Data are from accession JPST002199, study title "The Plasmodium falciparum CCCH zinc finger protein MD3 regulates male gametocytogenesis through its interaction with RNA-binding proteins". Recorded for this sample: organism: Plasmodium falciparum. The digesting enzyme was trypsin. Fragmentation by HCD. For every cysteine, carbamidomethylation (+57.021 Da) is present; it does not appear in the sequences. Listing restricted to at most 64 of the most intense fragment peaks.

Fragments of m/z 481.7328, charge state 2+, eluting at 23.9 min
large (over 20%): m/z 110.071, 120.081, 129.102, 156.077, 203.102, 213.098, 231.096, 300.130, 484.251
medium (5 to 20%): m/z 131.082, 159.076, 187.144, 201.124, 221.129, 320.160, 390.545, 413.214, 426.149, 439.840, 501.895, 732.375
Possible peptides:
* TETFAISGH (99%)
Modified residues: none
Elemental formula: C42H63N11O15
Mass error: +0.6 ppm
Matched intensity: 75%
Measured neutral mass: 961.451 Da
Peptide ends: one end was not made by the enzyme
Stretches of unproven order: T1-E2, T3-F4
Fragment annotation: 110.071 is imm(H), 120.081 is imm(F), 156.077 is y(1), 201.124 is internal-IS, 203.102 is a(2), 213.098 is y(2), 231.096 is b(2), 300.130 is y(3), 320.160 is internal-TFA, 413.214 is y(4), 484.251 is y(5)